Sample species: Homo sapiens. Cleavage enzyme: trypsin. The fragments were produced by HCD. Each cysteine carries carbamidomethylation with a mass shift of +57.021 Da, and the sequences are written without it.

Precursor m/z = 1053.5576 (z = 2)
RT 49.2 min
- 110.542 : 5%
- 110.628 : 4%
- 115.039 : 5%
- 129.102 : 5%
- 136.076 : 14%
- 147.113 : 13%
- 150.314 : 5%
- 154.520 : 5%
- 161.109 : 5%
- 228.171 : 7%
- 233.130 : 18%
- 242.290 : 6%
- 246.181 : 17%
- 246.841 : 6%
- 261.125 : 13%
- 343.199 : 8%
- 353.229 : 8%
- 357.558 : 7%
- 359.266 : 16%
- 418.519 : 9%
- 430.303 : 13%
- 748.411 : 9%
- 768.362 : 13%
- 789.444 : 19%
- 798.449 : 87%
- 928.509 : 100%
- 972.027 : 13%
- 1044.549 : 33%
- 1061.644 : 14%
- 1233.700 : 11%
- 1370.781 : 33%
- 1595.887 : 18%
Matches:
  YSPYPQHTAGYQGLLAIVK (prob. 99%)
Formula: C99H148N24O27
Theoretical neutral mass: 2105.0946 Da
Protein: Protein FAM222A (FAM222A, Q5U5X8)
Position in protein: 89-107
Precursor neutral mass: 2105.101 Da
Fragment ions: 129.102 y_1-H2O, 136.076 immonium Y, 147.113 y_1, 228.171 y_2-H2O, 233.130 int. PY-CO, 246.181 y_2, 261.125 int. PY, 359.266 y_3, 430.303 y_4, 789.444 y_15-H2O^2, 798.449 y_15^2, 928.509 y_17^2, 972.027 y_18^2, 1044.549 prec-H2O^2, 1061.644 y_10, 1370.781 y_13, 1595.887 y_15